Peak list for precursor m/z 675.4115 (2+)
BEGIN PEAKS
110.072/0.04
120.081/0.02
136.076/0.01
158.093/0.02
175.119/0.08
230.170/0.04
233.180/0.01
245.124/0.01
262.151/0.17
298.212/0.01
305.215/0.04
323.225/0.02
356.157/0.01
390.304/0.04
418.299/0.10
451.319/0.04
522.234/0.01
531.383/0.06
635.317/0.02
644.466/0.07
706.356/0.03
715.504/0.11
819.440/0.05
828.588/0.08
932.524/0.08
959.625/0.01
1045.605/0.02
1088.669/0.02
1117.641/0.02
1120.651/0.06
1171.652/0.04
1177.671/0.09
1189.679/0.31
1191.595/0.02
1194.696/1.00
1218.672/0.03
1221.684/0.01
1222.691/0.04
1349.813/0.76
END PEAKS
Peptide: (+304.21)-LLLALMESR (confidence 0.80); alternatively (+304.21)-LLLAIMESR (confidence 0.15)
I/L variants: identical fragment masses.
Observed mass: 1348.808 Da
Peak annotations for the first candidate:
- 158.093: y1-17
- 175.119: y1
- 245.124: y2-17
- 262.151: y2
- 298.212: LLA internal
- 305.215: whole tag
- 390.304: a1
- 418.299: b1
- 522.234: y4
- 531.383: b2
- 635.317: y5
- 644.466: b3
- 706.356: y6
- 715.504: b4
- 819.440: y7
- 828.588: b5
- 932.524: y8
- 959.625: b6
- 1088.669: b7
- 1349.813: precursor

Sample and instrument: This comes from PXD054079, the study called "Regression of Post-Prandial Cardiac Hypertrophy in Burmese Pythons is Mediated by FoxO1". Species of origin: Python bivittatus. Experimental condition: material: heart ventricle tissue; mixed: pooled feeding timepoints (TMT multiplex). Proteolysis was carried out with trypsin. Which instrument? Q Exactive HF-X. Processing: isotope clusters collapsed and converted to charge 1; other peaks left as measured.